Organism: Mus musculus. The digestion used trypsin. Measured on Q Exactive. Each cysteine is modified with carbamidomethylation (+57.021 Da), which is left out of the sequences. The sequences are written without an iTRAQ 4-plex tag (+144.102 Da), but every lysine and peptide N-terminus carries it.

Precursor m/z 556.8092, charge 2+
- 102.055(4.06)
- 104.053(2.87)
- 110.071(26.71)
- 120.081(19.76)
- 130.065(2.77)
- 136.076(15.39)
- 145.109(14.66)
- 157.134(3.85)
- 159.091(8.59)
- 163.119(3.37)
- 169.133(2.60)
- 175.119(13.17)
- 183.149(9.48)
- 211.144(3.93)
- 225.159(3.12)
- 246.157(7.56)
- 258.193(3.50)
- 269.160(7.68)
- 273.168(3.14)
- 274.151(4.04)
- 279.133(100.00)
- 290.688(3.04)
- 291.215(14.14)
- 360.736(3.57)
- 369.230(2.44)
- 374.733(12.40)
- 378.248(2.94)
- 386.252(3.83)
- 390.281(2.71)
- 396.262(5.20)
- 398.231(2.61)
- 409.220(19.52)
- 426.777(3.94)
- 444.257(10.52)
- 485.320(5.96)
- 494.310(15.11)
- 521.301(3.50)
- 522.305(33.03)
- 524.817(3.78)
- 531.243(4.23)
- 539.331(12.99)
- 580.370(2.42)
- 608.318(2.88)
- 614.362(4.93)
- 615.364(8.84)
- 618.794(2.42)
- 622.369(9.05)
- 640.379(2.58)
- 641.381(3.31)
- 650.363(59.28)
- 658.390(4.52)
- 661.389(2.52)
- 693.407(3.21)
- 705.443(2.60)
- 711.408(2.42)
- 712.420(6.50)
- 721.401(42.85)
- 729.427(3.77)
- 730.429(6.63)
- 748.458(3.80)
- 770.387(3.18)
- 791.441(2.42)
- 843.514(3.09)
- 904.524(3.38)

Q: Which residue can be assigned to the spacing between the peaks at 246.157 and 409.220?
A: The residue matching the gap of 163.063 is tyrosine (Y), residue mass 163.063.

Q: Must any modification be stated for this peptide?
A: No.

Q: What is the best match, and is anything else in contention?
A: TYLQALPY
Probability correct: 95%

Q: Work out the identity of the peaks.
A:
y2	279.133
b1	246.157
b2	409.220
b3	522.305
b4	650.363
b5	721.401
a3	494.310
a4	622.369
a5	693.407
internal-LP-CO	183.149
internal-LP	211.144
Imm-Y	136.076
intact tag	145.109

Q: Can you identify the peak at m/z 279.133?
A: Peak m/z 279.133 -> y2: the last 2 residues (PY), charge 1+.